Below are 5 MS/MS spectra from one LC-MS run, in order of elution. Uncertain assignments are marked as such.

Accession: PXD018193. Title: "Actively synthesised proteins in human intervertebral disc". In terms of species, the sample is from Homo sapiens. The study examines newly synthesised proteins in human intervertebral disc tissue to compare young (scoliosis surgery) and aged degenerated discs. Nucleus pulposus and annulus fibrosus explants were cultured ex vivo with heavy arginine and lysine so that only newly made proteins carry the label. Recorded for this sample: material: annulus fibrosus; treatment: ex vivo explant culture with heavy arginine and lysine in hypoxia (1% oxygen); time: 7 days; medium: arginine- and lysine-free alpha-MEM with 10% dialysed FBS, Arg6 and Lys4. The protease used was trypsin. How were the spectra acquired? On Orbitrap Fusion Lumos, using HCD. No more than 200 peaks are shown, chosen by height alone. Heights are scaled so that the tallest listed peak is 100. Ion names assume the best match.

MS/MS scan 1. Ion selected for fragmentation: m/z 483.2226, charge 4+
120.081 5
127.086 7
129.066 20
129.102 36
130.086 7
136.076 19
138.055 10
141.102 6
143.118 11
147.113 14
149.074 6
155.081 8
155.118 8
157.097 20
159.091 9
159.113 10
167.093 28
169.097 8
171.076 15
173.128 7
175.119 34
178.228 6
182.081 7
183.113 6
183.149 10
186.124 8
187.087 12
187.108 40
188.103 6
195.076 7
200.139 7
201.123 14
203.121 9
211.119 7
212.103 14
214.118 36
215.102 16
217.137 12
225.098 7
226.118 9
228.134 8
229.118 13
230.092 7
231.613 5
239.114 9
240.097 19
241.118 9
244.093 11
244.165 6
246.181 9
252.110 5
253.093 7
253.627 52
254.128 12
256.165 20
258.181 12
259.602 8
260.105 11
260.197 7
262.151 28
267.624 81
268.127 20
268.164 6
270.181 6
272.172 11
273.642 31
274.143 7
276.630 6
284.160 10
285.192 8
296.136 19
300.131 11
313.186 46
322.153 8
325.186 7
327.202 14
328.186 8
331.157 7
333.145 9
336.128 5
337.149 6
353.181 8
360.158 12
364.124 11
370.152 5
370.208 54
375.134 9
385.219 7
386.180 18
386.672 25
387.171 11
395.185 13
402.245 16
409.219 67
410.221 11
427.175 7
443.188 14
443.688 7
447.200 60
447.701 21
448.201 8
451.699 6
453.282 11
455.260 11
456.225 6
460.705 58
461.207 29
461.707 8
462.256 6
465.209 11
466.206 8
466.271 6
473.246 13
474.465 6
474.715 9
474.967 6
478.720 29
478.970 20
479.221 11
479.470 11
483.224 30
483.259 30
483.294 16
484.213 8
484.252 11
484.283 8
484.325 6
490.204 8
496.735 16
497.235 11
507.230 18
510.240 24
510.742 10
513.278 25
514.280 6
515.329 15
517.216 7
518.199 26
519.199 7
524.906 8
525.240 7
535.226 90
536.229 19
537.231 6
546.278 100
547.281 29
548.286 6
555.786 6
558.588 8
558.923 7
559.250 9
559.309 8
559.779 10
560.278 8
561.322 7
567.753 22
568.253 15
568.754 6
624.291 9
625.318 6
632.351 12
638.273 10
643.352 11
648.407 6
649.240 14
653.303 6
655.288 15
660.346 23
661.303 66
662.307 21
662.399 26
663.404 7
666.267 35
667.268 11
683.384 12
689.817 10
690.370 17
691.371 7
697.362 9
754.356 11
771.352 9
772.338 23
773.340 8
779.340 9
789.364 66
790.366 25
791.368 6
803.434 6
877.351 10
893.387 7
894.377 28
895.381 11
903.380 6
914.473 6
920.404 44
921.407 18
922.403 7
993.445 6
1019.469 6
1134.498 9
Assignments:
y1 +R: 175.119
y2 +S: 262.151
y3 +F: 409.219
y4 +H: 546.278
y4(2+): 273.642
y5 +D: 661.303
y5(2+): 331.157
y6 +Q: 789.364
y6(2+): 395.185
y7 +M: 920.404
y7(2+): 460.705
y8 +V: 1019.469
y8(2+): 510.240
y9 +D: 1134.498
y9(2+): 567.753
y10(2+) +L: 624.291
y11(2+) +M: 689.817
y12(3+) +H[+57.0215]: 524.906
y13(3+) +T: 558.588
b4(2+): 276.630
y5-H2O(2+): 322.153
y6-H2O: 771.352
y6-NH3: 772.338
y6-H2O(2+): 386.180
y6-NH3(2+): 386.672
y7-NH3: 903.380
y7-H2O(2+): 451.699
b2-H2O: 239.114
b2-NH3: 240.097
b4-NH3: 535.226
b4-H2O(2+): 267.624
b5-NH3: 666.267
b5-H2O(2+): 333.145
b7-H2O: 893.387
b7-NH3: 894.377
b7-H2O(2+): 447.200
b8-NH3: 993.445
b8-H2O(2+): 496.735
prec-H2O(4+): 478.720
prec-NH3(4+): 478.970
prec(4+): 483.224
internal DV-CO: 187.108
internal LD-CO: 201.123
internal DV: 215.102
internal DH-CO: 225.098
internal LD: 229.118
internal QD: 244.093
internal DH: 253.093
internal MQ: 260.105
internal TH[+57.0215]: 296.136
internal LDV: 328.186
internal MLD: 360.158
internal MQD: 375.134
internal TH[+57.0215]M: 427.175
immonium F: 120.081
b4-H2O(2+) 13C: 268.127
y4(2+) 13C: 274.143
y6-NH3(2+) 13C: 387.171
y3 13C: 410.221
b7-H2O(2+) 13C: 447.701
b7-H2O(2+) 13C2: 448.201
y7(2+) 13C: 461.207
y7(2+) 13C2: 461.707
prec-NH3(4+) 13C: 479.221
prec-NH3(4+) 13C2: 479.470
b8-H2O(2+) 13C: 497.235
y8(2+) 13C: 510.742
y12(3+) 13C: 525.240
b4-NH3 13C: 536.229
b4-NH3 13C2: 537.231
y4 13C: 547.281
y4 13C2: 548.286
y13(3+) 13C: 558.923
y9(2+) 13C: 568.253
y9(2+) 13C2: 568.754
y5 13C: 662.307
b5-NH3 13C: 667.268
y6-NH3 13C: 773.340
y6 13C: 790.366
y6 13C2: 791.368
b7-NH3 13C: 895.381
y7 13C: 921.407
y7 13C2: 922.403
Suggested sequence: QQTH[+57.0215]MLDVMQDHFSR, 70%
Precursor neutral mass: 1928.861 Da

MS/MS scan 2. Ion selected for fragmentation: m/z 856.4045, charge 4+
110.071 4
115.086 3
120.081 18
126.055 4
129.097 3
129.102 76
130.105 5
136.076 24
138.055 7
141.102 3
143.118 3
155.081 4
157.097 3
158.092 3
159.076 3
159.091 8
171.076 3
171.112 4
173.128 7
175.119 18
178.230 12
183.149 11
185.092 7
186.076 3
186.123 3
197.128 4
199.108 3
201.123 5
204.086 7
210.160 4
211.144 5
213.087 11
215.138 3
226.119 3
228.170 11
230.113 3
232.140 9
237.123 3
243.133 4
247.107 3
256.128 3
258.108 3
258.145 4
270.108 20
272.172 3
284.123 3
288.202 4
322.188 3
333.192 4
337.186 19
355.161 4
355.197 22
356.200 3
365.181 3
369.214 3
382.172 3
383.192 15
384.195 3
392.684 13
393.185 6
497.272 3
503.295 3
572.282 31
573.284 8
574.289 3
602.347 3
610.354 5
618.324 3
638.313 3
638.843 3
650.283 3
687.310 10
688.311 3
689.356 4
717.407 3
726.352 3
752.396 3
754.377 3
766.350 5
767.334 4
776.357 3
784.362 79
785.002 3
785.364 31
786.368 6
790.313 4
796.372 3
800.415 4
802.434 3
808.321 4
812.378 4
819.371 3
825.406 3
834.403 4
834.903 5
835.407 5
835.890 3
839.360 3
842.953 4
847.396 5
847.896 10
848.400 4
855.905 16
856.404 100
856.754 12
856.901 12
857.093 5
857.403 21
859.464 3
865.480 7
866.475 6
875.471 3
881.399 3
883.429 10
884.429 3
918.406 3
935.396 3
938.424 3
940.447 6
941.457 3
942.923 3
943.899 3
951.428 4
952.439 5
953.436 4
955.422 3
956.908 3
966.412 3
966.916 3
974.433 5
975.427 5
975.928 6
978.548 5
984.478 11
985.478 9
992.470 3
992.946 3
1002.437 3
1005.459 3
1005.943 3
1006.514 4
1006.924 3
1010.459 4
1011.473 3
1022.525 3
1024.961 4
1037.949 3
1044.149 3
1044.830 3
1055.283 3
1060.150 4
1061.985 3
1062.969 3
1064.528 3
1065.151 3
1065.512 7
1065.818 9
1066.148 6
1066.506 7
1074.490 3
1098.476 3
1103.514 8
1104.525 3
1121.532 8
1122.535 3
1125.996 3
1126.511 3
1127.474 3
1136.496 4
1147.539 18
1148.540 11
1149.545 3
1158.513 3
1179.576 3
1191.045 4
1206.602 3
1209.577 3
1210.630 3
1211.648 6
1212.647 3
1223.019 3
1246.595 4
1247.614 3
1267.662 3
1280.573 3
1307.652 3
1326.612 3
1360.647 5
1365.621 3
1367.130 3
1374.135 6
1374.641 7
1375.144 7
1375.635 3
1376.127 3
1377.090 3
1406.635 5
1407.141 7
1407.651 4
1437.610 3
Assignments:
y1 +R: 175.119
y2 +F: 322.188
y4 +SY: 572.282
y5 +D: 687.310
y6 +P: 784.362
y6(2+): 392.684
y7 +V: 883.429
y8 +T: 984.478
y9 +Y: 1147.539
y10 +V: 1246.595
y11 +N: 1360.647
y18(2+): 1158.513
y19(2+) +E: 1223.019
y23(3+): 938.424
y27(3+): 1065.818
b2 +KV: 228.170
b5 +PDG: 497.272
b6 +L: 610.354
b9 +PSA: 865.480
b22(3+): 847.396
y1-NH3: 158.092
y6-H2O: 766.350
y6-NH3: 767.334
b2-H2O: 210.160
b2-NH3: 211.144
prec(4+): 856.404
internal PSA: 256.128
internal PDG: 270.108
internal GLPS: 355.197
internal LPSA: 369.214
internal PDGL: 383.192
immonium H: 110.071
immonium F: 120.081
immonium Y: 136.076
internal GLPS 13C: 356.200
internal PDGL 13C: 384.195
y6(2+) 13C: 393.185
y4 13C: 573.284
y4 13C2: 574.289
y5 13C: 688.311
y6 13C: 785.364
y6 13C2: 786.368
b9 13C: 866.475
y7 13C: 884.429
y8 13C: 985.478
y27(3+) 13C: 1066.148
y9 13C: 1148.540
y9 13C2: 1149.545
Suggested sequence: KVPDGLPSALEQLYM[+15.9949]EHNNVYTVPDSYFR + an aluminium ion in place of three protons (+23.958 Da) (site open), 90%
Species: Homo sapiens; Precursor neutral mass: 3421.589 Da

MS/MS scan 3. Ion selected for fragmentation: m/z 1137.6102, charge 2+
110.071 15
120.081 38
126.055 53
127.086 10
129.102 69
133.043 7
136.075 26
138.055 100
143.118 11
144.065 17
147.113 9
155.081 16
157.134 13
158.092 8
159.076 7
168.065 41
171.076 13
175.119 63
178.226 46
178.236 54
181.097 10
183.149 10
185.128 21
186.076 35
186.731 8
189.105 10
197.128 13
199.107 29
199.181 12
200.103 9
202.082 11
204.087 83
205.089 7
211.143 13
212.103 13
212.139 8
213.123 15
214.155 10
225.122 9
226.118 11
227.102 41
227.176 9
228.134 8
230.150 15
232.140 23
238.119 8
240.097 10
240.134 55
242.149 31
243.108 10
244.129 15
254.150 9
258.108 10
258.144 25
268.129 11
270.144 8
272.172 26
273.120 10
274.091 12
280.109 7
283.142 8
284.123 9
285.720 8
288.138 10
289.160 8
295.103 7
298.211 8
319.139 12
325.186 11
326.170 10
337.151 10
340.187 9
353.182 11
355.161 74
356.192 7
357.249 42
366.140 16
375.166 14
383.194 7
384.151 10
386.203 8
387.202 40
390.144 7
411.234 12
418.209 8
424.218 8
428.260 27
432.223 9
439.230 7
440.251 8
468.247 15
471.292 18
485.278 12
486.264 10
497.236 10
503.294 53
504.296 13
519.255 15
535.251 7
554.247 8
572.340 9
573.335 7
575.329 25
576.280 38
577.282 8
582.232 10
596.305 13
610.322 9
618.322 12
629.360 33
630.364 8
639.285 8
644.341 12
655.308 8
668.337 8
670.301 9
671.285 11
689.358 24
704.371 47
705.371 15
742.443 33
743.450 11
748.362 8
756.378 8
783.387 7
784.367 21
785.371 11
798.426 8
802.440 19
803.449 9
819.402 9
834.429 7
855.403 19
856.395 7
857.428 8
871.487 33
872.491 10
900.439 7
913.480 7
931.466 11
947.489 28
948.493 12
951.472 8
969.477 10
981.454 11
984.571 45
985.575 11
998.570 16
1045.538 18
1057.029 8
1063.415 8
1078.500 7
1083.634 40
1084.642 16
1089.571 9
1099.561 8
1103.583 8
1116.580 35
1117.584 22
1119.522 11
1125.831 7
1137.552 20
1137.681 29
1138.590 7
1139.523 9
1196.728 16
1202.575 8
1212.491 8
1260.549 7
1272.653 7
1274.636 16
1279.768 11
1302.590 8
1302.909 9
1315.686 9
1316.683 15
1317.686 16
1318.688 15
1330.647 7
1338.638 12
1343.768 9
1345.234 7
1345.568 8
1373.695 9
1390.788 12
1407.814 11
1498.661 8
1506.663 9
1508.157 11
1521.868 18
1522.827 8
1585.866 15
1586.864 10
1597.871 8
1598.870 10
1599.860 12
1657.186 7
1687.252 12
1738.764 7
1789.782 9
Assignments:
y1 +K: 147.113
y3 +PL: 357.249
y4 +N: 471.292
y5 +T: 572.340
y6 +G: 629.360
y7 +L: 742.443
y8 +E: 871.487
y9 +I: 984.571
y10 +V: 1083.634
y11 +I: 1196.728
y12 +M[+15.9949]: 1343.768
y14 +NQ: 1585.866
b2 +[+57.0215]-VT: 258.144
b4 +FN: 519.255
b5 +G: 576.280
b6 +L: 689.358
b8 +NQ: 931.466
b9 +M[+15.9949]: 1078.500
y12-CH4SO: 1279.768
y13-CH4SO: 1407.814
y14-CH4SO: 1521.868
b2-H2O: 240.134
b3-H2O: 387.202
b11-H2O: 1272.653
a1: 129.102
a2: 230.150
internal GTN: 273.120
internal FNG: 319.139
internal NPL: 325.186
internal LNQ: 356.192
internal LGTN: 386.203
internal NQM[+15.9949]: 390.144
internal FNGL: 432.223
immonium F: 120.081
b5 13C: 577.282
y6 13C: 630.364
y7 13C: 743.450
y8 13C: 872.491
y9 13C: 985.575
y10 13C: 1084.642
y14 13C: 1586.864
Suggested sequence: [+57.0215]-VTFNGLNQM[+15.9949]IVIELGTNPLK, 75%
Precursor neutral mass: 2273.206 Da

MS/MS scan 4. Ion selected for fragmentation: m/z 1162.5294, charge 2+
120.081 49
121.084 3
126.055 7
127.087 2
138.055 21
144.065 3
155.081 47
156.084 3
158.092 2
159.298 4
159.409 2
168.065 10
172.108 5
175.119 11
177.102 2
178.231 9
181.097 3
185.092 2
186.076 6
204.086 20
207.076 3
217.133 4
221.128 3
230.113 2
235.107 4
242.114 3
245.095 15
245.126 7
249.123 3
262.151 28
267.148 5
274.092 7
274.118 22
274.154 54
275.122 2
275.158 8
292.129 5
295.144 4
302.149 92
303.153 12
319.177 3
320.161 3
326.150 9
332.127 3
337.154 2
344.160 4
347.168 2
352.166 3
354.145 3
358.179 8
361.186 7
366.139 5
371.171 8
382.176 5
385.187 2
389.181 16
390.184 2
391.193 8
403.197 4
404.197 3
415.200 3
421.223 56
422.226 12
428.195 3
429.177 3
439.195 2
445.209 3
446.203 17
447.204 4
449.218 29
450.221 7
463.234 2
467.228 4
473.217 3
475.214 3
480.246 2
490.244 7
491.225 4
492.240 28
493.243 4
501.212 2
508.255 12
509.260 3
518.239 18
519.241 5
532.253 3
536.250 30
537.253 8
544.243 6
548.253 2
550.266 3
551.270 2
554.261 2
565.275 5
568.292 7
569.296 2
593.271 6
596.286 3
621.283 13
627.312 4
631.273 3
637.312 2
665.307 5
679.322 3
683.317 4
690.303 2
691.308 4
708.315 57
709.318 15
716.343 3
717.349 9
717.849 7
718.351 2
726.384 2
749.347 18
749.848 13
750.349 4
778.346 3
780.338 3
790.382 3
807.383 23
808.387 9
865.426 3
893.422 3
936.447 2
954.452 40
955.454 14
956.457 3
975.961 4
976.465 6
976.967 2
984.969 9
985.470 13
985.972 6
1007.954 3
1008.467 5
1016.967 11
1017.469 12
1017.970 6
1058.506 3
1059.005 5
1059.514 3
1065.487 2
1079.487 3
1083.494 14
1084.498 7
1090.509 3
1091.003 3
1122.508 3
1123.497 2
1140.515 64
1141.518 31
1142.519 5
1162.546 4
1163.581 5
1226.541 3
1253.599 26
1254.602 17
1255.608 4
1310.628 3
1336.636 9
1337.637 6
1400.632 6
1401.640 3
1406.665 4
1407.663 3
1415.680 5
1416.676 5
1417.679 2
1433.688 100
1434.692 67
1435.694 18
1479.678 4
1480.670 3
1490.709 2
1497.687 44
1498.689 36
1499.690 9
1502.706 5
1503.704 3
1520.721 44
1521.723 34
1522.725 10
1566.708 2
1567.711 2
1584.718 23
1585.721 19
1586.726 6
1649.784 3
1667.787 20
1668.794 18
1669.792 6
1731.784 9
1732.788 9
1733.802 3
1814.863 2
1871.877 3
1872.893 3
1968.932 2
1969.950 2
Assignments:
y1 +R: 175.119
y2 +S: 262.151
y3 +E: 391.193
y4 +T: 492.240
y5 +E: 621.283
y6 +S: 708.315
y7 +V: 807.383
y8 +F: 954.452
y9 +E: 1083.494
y10 +G: 1140.515
y11 +L: 1253.599
y12 +M[+15.9949]: 1400.632
y13 +P: 1497.687
y13(2+): 749.347
y14 +S: 1584.718
y15 +F: 1731.784
y18(2+) +PGF: 1016.967
y19(2+) +F: 1090.509
b2 +[+43.0058]-TF: 292.129
b3 +P: 389.181
b4 +G: 446.203
b5 +F: 593.271
y1-NH3: 158.092
y2-NH3: 245.126
y4-NH3: 475.214
y6-H2O: 690.303
y8-H2O: 936.447
y9-H2O: 1065.487
y10-H2O: 1122.508
y10-NH3: 1123.497
y12-CH4SO: 1336.636
y13-CH4SO: 1433.688
y13-H2O: 1479.678
y13-CH4SO(2+): 717.349
y14-CH4SO: 1520.721
y14-H2O: 1566.708
y15-CH4SO: 1667.787
y16-CH4SO: 1814.863
y17-CH4SO: 1871.877
y18-CH4SO: 1968.932
y18-CH4SO(2+): 984.969
y18-H2O(2+): 1007.954
y19-CH4SO(2+): 1058.506
b2-H2O: 274.118
b3-H2O: 371.171
b4-H2O: 428.195
a3: 361.186
a5: 565.275
internal PG-CO: 127.087
internal PG: 155.081
internal SP: 185.092
internal FS: 235.107
internal PM[+15.9949]: 245.095
internal FF-CO: 267.148
internal FF: 295.144
internal FPG: 302.149
internal SPM[+15.9949]: 332.127
internal GFF: 352.166
internal PM[+15.9949]L: 358.179
internal FFS: 382.176
internal PM[+15.9949]LG: 415.200
internal GFFS: 439.195
internal SPM[+15.9949]L: 445.209
internal FPGF: 449.218
internal PGFFS: 536.250
internal PM[+15.9949]LGE: 544.243
internal PM[+15.9949]LGEF: 691.308
immonium F: 120.081
immonium F 13C: 121.084
internal PG 13C: 156.084
b2-H2O 13C: 275.122
internal FPG 13C: 303.153
b3 13C: 390.184
b4 13C: 447.204
internal FPGF 13C: 450.221
y4 13C: 493.243
internal PGFFS 13C: 537.253
y6 13C: 709.318
y13-CH4SO(2+) 13C: 717.849
y13-CH4SO(2+) 13C2: 718.351
y13(2+) 13C: 749.848
y13(2+) 13C2: 750.349
y7 13C: 808.387
y8 13C: 955.454
y8 13C2: 956.457
y18-CH4SO(2+) 13C: 985.470
y18-CH4SO(2+) 13C2: 985.972
y18(2+) 13C: 1017.469
y18(2+) 13C2: 1017.970
y19-CH4SO(2+) 13C: 1059.005
y19-CH4SO(2+) 13C2: 1059.514
y9 13C: 1084.498
y19(2+) 13C: 1091.003
y10 13C: 1141.518
y10 13C2: 1142.519
y11 13C: 1254.602
y11 13C2: 1255.608
y12-CH4SO 13C: 1337.637
y12 13C: 1401.640
y13-CH4SO 13C: 1434.692
y13-CH4SO 13C2: 1435.694
y13-H2O 13C: 1480.670
y13 13C: 1498.689
y13 13C2: 1499.690
y14-CH4SO 13C: 1521.723
y14-CH4SO 13C2: 1522.725
y14-H2O 13C: 1567.711
y14 13C: 1585.721
y14 13C2: 1586.726
y15-CH4SO 13C: 1668.794
y15-CH4SO 13C2: 1669.792
y15 13C: 1732.788
y15 13C2: 1733.802
y17-CH4SO 13C: 1872.893
y18-CH4SO 13C: 1969.950
Suggested sequence: [+43.0058]-TFPGFFSPM[+15.9949]LGEFVSETESR, 85%
Precursor mass error: -1.1 ppm; Backbone bonds with an ion: 19 of 19; Species: Homo sapiens; Precursor neutral mass: 2323.044 Da; Order not fixed by the main ion series: none

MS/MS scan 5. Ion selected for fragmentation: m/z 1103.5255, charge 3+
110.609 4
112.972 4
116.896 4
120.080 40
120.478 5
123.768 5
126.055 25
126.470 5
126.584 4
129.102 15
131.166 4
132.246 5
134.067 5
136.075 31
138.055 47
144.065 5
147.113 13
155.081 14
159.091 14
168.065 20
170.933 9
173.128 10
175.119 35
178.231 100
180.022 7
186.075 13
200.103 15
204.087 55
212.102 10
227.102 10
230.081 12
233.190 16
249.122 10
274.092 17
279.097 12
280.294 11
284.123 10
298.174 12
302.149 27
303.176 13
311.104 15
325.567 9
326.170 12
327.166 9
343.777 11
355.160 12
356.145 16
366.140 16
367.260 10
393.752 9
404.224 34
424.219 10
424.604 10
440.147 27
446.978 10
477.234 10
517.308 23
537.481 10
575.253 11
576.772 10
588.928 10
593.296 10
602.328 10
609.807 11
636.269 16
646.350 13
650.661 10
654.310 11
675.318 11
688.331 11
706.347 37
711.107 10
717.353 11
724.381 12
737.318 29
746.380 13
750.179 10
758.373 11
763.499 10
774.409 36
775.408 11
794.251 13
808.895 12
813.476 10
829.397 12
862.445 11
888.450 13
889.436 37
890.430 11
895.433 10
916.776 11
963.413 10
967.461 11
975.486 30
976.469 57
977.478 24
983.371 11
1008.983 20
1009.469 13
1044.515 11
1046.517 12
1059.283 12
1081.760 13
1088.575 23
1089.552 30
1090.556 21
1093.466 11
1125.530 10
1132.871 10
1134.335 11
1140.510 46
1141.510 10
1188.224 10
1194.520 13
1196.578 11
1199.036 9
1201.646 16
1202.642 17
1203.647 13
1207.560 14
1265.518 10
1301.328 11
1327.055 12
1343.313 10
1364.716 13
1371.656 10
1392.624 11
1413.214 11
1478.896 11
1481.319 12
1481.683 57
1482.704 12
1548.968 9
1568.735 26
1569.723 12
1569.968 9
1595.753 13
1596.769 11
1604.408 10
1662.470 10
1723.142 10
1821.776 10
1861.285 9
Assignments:
y1 +R: 175.119
y2 +Q: 303.176
y3 +T: 404.224
y4 +L: 517.308
y5 +E: 646.350
y6 +Q: 774.409
y7 +N[+0.9840]: 889.436
y8 +S: 976.469
y9 +L: 1089.552
y10 +L: 1202.642
y13 +DDY: 1595.753
b2 +YM[+15.9949]: 311.104
b3 +E: 440.147
b5 +PV: 636.269
b6 +T: 737.318
b8 +PE: 963.413
internal PVT: 298.174
internal EPV: 326.170
internal PEE: 356.145
internal TFID: 477.234
immonium F: 120.080
immonium Y: 136.075
y6 13C: 775.408
y8 13C: 977.478
y9 13C: 1090.556
y10 13C: 1203.647
y13 13C: 1596.769
Suggested sequence: YM[+15.9949]EPVTPEEIFTFIDDYLLSN[+0.9840]QELTQR, 80%; alternatively YM[+15.9949]EPVTPEEIFTFIDDYLLSNQELTQR with an M+1 precursor, 10%
The extra dalton could be deamidation or an isotope peak.
Species: Homo sapiens; Precursor neutral mass: 3307.555 Da